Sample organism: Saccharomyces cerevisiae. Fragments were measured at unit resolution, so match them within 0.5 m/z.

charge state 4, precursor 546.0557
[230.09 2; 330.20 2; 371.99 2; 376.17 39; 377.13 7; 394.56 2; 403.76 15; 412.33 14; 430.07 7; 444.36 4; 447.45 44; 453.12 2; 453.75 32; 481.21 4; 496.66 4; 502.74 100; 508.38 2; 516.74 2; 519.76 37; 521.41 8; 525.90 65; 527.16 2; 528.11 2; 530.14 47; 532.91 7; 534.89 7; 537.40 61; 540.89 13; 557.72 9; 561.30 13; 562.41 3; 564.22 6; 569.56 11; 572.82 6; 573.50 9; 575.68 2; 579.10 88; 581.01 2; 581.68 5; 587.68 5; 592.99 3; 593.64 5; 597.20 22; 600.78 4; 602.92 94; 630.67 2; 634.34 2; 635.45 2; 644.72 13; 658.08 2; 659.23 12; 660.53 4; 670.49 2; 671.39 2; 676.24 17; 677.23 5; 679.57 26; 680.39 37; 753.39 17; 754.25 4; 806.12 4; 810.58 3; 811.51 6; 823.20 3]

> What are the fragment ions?
502.74: b10+++
602.92: b13+++
579.10: b12+++
447.45: y2
376.17: y1
680.39: b9++
453.75: b9+++
753.39: b10++
676.24: y4
412.33: y5++
561.30: y3
644.72: b8++
659.23: y4-NH3
377.13: y1 isotope
677.23: y4 isotope
600.78: b7++
562.41: y3 isotope

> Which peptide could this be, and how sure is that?
[+229.1629]-RK[+229.1629]QGGSQSAM[+15.9949]DNAK[+229.1629]
Chance of being right: 99%

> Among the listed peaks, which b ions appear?
b7, b8, b9, b10, b12 and b13.

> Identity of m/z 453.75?
Assignment for m/z 453.75: b9+++, i.e. the first 9 residues (RKQGGSQSA), charge 3+.

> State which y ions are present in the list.
y1, y2, y3, y4 and y5.

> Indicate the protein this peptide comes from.
tRNA endonuclease VMS1 (VMS1, Q04311), residues 289 to 302.